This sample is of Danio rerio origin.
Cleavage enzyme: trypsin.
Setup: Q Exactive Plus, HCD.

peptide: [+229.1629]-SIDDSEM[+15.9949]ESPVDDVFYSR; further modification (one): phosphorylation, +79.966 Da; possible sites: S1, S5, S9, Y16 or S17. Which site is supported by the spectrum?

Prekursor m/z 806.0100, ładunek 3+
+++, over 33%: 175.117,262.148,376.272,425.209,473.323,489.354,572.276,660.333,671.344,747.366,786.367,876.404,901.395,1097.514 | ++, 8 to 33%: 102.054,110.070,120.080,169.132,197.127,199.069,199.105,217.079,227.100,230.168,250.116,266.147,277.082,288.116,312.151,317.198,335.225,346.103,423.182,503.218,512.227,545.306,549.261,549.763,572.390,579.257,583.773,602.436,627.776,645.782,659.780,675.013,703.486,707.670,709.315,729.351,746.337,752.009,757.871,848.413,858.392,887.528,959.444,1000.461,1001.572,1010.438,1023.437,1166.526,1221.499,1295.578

The ion evidence from b5 at 747.366, b6 at 876.404 and b7 at 1023.437 matches a modified S9 and not a modification on S5. There is a fit between y4 at 572.276, y5 at 671.344 and y7 at 901.395 and S9, and none between y4 at 572.276, y5 at 671.344 and y7 at 901.395 and Y16. b4 at 660.333, b5 at 747.366 and b6 at 876.404: consistent with S9, not with S1. The modification is on S9: [+229.1629]-SIDDSEM[+15.9949]ES[+79.9663]PVDDVFYSR.

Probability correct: 0.99
Assignments: y1 (175.12), y2 (262.15), y3 (425.21), y4 (572.28), y5 (671.34), y6 (786.37), y7 (901.40), y8 (1000.46), y9 (1097.51), y9^2 (549.26), b1 (317.20), b3 (545.31), b4 (660.33), b5 (747.37), b6 (876.40), b7 (1023.44), y10-98 (1166.53), y10-98^2 (583.77), y11-98 (1295.58), b5-18 (729.35), b6-18 (858.39), b7-64 (959.44), b9-98 (1221.50), a6 (848.41), int(PV-28) (169.13), int(PV) (197.13), int(SE-18) (199.07), int(SE) (217.08), int(EM[+15.9949]) (277.08), int(PVD) (312.15), imm E (102.05), imm F (120.08), whole tag (230.17), y9^2 13C (549.76)